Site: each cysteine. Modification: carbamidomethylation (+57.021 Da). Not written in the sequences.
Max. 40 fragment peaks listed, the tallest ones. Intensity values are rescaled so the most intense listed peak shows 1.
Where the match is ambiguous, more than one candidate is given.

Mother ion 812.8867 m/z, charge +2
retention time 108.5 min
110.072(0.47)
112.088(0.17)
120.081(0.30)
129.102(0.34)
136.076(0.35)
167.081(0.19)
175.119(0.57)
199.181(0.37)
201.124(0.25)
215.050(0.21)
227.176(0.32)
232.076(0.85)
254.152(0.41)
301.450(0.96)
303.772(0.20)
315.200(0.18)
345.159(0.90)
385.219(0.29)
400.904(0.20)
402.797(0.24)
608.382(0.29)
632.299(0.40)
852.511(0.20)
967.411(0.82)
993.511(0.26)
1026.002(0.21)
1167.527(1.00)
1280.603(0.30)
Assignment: ACLISLGYDVENDR
Est. probability: 90%
Modified residues: only the fixed ones
Monoisotopic mass: 1623.7563 Da
Precursor error: +1.6 ppm
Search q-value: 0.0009
Organism: Sus scrofa
Precursor neutral mass: 1623.759 Da
Order not shown by the fragments: A1-C2, S5-L6, G7-D9, V10-D13
What each peak is: 175.119 is y(1); 632.299 is y(5); 967.411 is y(8); 1167.527 is y(10); 1280.603 is y(11); 232.076 is b(2); 345.159 is b(3); 199.181 is int LI-CO; 201.124 is int IS; 227.176 is int LI; 112.088 is imm R-NH3; 136.076 is imm Y

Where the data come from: The sample material stems from Sus scrofa domesticus. Enzyme: trypsin. Tandem mass spectra were obtained on Q Exactive HF by means of HCD fragmentation.